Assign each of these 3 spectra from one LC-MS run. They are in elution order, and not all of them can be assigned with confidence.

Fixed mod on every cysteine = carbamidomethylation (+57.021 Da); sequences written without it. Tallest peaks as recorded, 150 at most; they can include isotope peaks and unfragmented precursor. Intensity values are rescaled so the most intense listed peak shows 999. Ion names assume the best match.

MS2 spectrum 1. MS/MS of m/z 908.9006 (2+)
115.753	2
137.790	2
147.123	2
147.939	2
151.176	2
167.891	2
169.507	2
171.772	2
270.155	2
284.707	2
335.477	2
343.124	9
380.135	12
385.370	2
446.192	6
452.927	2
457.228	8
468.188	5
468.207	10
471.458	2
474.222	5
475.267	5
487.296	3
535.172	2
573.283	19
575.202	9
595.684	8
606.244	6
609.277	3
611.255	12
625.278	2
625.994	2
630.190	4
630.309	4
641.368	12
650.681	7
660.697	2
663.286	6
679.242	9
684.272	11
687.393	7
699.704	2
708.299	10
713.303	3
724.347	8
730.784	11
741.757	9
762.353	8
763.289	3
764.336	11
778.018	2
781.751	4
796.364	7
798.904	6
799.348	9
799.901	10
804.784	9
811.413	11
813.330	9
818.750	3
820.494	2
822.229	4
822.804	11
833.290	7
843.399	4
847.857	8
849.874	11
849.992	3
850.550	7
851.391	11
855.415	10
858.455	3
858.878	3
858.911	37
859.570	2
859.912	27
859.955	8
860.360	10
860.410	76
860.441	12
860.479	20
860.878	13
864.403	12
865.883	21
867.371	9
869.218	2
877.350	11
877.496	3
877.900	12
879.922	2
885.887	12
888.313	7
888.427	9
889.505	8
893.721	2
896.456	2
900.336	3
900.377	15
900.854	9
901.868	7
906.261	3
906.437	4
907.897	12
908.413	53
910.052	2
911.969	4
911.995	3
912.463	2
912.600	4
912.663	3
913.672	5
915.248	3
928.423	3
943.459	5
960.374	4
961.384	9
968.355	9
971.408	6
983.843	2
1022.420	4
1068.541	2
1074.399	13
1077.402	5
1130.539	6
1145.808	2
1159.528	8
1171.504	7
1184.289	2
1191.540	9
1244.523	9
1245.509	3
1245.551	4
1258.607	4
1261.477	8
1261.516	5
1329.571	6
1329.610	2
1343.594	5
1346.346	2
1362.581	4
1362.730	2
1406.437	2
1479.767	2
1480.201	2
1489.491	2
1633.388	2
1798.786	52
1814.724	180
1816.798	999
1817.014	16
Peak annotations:
ion	m/z
b(4)	474.222
b(5)	573.283
b(6)	630.309
y(12)-18(2+)	663.286
b(13)-17(2+)	713.303
b(15)-17(2+)	813.330
parent-17(2+)	900.377
y(8)	960.374
y(9)	1074.399
y(11)	1244.523
y(12)	1343.594
parent	1816.798
Candidate peptides: {"SKEEVGINTETSS(ph)AER": "20%", "SKEEVGINTETS(ph)SAER": "20%", "SKEEVGINTET(ph)SSAER": "10%", "SKEEVGINT(ph)ETSSAER": "10%"}
Precursor neutral mass: 1815.787 Da

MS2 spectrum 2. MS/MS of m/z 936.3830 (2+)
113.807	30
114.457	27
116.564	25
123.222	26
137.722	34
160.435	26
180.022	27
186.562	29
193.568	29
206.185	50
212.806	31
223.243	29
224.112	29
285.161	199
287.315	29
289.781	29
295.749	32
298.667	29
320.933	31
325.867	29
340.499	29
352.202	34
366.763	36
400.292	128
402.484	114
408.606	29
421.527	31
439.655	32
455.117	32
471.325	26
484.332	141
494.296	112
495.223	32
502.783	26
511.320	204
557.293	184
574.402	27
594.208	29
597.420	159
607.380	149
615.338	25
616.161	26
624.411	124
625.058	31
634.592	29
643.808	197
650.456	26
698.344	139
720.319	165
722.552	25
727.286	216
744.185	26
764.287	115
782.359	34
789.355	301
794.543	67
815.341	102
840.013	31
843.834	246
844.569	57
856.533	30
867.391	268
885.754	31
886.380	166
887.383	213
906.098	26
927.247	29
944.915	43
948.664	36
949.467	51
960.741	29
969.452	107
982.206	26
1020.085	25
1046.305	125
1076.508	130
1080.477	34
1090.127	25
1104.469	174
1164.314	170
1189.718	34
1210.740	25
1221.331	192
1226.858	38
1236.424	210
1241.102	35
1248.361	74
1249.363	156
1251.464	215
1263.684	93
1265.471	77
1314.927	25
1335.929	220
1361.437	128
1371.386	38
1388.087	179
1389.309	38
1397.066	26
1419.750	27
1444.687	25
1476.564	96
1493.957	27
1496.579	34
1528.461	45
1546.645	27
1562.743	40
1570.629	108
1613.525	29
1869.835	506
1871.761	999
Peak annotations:
ion	m/z
b(3)	285.161
b(5)-17	494.296
b(5)	511.320
b(6)-17	607.380
y(10)-17(2+)	616.161
b(6)	624.411
y(6)	764.287
y(14)(2+)	843.834
parent-98(2+)	887.383
y(8)	1046.305
y(10)	1248.361
y(11)	1361.437
parent	1871.761
Candidate peptides: {"GQVIIISDS(ph)DDDDDER": "80%", "GQVIIIS(ph)DSDDDDDER": "10%"}
Organism: Homo sapiens
Precursor neutral mass: 1870.751 Da

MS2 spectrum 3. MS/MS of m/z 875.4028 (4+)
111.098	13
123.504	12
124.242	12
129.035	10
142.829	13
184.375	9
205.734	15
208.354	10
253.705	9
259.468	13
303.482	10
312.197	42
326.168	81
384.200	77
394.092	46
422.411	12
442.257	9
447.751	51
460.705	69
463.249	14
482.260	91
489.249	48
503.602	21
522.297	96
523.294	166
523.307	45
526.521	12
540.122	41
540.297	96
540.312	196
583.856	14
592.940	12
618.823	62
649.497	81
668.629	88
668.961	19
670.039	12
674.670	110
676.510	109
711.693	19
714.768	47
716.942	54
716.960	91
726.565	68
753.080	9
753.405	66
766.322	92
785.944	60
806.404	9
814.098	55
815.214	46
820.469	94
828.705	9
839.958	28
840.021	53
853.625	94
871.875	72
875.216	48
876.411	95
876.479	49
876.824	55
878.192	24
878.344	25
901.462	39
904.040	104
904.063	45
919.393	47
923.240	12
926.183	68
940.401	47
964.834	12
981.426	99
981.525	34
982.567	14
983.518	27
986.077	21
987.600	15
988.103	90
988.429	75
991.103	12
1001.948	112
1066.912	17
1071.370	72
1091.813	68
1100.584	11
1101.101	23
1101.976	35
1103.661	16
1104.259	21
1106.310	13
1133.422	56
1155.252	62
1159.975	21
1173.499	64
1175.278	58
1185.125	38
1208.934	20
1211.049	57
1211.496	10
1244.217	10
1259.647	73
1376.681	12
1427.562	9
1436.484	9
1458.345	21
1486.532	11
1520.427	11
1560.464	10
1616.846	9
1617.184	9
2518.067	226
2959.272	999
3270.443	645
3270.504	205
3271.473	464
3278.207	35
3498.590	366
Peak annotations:
ion	m/z
b(3)	326.168
b(5)-18	522.297
b(5)	540.297
y(13)-17(2+)	766.322
y(22)(3+)	840.021
b(10)	981.525
y(17)(2+)	1001.948
y(22)	2518.067
y(27)	2959.272
y(30)	3270.443
y(30)+i	3271.473
Candidate peptides: {"DLPTIPGVTSPSSDEPPMEASQSHLRNS(ph)PEDK": "45%", "DLPTIPGVTSPSSDEPPMEASQS(ph)HLRNSPEDK": "5%"}
Precursor neutral mass: 3497.582 Da

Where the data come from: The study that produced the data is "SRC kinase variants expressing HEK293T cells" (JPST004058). Species sampled: Homo sapiens. Sample details: strain: HEK293T; material: cell lysate; extract: TiO2 phosphopeptide enrichment; genotype: GFP only (control). The digesting enzyme was trypsin.